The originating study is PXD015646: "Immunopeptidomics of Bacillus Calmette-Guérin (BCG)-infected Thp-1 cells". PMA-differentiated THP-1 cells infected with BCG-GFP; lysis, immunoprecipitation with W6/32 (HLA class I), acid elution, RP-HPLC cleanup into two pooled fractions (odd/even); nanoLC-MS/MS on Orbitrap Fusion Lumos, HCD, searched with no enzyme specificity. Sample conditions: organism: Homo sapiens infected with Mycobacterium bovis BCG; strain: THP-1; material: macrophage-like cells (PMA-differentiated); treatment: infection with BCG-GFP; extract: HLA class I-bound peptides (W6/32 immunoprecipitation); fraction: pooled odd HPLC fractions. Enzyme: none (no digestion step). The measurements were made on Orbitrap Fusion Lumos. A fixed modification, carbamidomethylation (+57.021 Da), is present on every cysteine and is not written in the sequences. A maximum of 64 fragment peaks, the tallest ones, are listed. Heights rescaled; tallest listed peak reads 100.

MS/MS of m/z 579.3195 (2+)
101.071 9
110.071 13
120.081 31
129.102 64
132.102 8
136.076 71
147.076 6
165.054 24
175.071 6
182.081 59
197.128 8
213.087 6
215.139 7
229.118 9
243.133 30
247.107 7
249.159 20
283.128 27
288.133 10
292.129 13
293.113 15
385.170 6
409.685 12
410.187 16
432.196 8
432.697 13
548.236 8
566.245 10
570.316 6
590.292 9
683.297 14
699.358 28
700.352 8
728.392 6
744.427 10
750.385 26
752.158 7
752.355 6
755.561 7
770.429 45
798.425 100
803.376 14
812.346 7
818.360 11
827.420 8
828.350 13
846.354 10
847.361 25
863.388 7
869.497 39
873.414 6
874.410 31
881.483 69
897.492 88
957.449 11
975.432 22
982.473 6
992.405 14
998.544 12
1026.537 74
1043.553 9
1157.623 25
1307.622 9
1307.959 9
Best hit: YLHREVVEL [99%]
PTMs: none; Chemical formula: C53H84N14O15; Monoisotopic mass: 1156.6241 Da; Mass error: +0.3 ppm; Explained intensity: 47%; Cleavages seen: 7 of 8; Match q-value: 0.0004; Protein: Xylosyltransferase 2 (XYLT2, Q9H1B5); Precursor neutral mass: 1156.624 Da; Order not fixed by the main ion series: Y1-L2
Ions assigned:
101.071 9 ?
110.071 13 Imm-H
120.081 31 ?
129.102 64 ?
132.102 8 y1
136.076 71 Imm-Y
147.076 6 ?
165.054 24 ?
175.071 6 ?
182.081 59 ?
197.128 8 ?
213.087 6 ?
215.139 7 ?
229.118 9 ?
243.133 30 y2-H2O
247.107 7 ?
249.159 20 a2
283.128 27 ?
288.133 10 ?
292.129 13 ?
293.113 15 ?
385.170 6 ?
409.685 12 ?
410.187 16 ?
432.196 8 ?
432.697 13 ?
548.236 8 ?
566.245 10 ?
570.316 6 b4
590.292 9 ?
683.297 14 ?
699.358 28 b5
700.352 8 ?
728.392 6 ?
744.427 10 y6
750.385 26 ?
752.158 7 ?
752.355 6 ?
755.561 7 ?
770.429 45 a6
798.425 100 b6
803.376 14 ?
812.346 7 ?
818.360 11 ?
827.420 8 ?
828.350 13 ?
846.354 10 ?
847.361 25 ?
863.388 7 ?
869.497 39 a7
873.414 6 ?
874.410 31 ?
881.483 69 y7
897.492 88 b7
957.449 11 ?
975.432 22 ?
982.473 6 ?
992.405 14 ?
998.544 12 a8
1026.537 74 b8
1043.553 9 ?
1157.623 25 ?
1307.622 9 ?
1307.959 9 ?